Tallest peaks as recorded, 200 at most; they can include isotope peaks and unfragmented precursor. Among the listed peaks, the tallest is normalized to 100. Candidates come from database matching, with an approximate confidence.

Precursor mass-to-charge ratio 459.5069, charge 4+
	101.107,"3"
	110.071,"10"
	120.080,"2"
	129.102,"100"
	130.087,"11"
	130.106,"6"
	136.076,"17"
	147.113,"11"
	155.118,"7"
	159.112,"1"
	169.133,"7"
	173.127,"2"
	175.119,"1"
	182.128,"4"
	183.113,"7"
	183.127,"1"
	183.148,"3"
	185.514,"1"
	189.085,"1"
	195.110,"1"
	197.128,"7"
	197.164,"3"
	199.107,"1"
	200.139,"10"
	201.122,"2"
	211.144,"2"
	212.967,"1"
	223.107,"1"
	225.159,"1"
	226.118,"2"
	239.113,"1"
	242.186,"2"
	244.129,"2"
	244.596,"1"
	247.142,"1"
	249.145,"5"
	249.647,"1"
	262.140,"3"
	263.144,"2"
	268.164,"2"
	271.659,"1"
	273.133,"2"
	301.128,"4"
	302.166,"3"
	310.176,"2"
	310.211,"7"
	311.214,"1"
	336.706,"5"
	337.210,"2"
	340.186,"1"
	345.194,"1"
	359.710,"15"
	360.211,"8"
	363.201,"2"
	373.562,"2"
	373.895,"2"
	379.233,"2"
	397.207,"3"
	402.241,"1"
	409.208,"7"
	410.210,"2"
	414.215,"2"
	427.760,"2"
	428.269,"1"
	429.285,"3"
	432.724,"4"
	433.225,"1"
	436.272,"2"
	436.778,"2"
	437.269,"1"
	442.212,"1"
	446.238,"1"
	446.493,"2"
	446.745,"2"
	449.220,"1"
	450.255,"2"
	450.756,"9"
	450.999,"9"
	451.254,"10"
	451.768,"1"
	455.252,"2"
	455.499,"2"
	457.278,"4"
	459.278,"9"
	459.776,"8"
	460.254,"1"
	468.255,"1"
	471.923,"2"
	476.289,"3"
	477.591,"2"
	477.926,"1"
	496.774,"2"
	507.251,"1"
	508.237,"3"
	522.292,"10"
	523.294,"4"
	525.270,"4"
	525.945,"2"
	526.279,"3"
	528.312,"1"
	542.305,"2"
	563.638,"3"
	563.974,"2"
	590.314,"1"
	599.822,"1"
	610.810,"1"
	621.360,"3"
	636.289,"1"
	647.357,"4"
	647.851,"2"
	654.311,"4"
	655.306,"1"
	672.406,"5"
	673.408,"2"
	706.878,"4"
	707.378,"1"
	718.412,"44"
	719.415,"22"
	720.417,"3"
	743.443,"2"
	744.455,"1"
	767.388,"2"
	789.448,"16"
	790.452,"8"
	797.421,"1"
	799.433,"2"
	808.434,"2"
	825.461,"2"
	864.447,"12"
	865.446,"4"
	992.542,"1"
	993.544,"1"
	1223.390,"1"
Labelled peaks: 147.11 [y1 +K] | 310.18 [y2 +Y] | 397.21 [y3 +S] | 199.11 [y3++] | 525.27 [y4 +Q] | 654.31 [y5 +E] | 767.39 [y6 +L] | 864.45 [y7 +P] | 432.72 [y7++] | 992.54 [y8 +K] | 496.77 [y8++] | 647.36 [y11++ +TSI] | 477.59 [y12+++ +H] | 797.42 [y13++ +Y] | 242.19 [b2 +KI] | 542.31 [b4 +YH] | 271.66 [b4++] | 563.64 [b14+++] | 129.10 [y1-H2O] | 130.09 [y1-NH3] | 507.25 [y4-H2O] | 508.24 [y4-NH3] | 636.29 [y5-H2O] | 706.88 [y12-H2O++] | 225.16 [b2-NH3] | 825.46 [b7-H2O] | 101.11 [a1] | 455.25 [precursor-NH3++++] | 340.19 [internal PLE] | 414.22 [internal IYH] | 110.07 [imm(H)] | 136.08 [imm(Y)] | 130.11 [y1-H2O iso1] | 433.23 [y7++ iso1] | 455.50 [precursor-NH3++++ iso1] | 477.93 [y12+++ iso1] | 563.97 [b14+++ iso1] | 707.38 [y12-H2O++ iso1] | 865.45 [y7 iso1] | 993.54 [y8 iso1]
Best hit: KIYHTSIKPLEQSYK 0.99
Molecular formula: C85H135N21O24; Monoisotopic mass: 1833.9989 Da; Error: -0.2 ppm; Intensity explained: 39%; Cleavages seen: 11 of 14; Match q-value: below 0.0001; Protein match: Sarcalumenin (Srl, Q7TQ48); Species: Mus musculus; Precursor neutral mass: 1833.998 Da; Order not shown by the fragments: K1-I2, T5-I7

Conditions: The sample was sourced from Mus musculus. Sample details: genotype: wild type; material: heart; extract: integral membrane fraction (carbonate-extracted); time: adult. Digestion of the proteins employed trypsin.